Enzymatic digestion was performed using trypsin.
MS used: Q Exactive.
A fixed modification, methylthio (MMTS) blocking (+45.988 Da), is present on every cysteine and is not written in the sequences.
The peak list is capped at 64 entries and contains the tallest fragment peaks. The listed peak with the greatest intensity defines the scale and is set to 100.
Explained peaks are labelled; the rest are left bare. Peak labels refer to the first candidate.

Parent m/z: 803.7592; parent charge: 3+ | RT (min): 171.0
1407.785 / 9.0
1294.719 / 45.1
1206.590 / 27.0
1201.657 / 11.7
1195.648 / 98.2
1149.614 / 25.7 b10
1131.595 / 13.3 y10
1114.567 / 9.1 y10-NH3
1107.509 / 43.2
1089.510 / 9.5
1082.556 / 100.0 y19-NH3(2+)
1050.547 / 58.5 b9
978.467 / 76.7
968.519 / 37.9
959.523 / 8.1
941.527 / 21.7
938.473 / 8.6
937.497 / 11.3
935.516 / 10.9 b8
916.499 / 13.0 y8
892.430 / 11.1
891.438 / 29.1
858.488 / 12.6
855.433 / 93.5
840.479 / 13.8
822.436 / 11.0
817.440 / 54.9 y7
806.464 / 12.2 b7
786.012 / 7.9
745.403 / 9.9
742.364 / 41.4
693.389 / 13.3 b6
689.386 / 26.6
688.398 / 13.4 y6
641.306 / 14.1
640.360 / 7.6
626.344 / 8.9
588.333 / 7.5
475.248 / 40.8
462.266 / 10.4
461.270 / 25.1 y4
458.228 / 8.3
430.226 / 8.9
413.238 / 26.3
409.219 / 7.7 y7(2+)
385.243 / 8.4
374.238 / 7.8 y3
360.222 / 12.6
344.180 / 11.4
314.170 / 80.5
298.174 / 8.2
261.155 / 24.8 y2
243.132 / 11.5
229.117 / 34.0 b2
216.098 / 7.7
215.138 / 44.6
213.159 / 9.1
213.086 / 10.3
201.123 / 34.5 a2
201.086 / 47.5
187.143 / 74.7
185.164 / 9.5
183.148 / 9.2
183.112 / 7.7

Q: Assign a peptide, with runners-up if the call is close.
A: IDLTHLLEDVETNVENLSINK [0.90]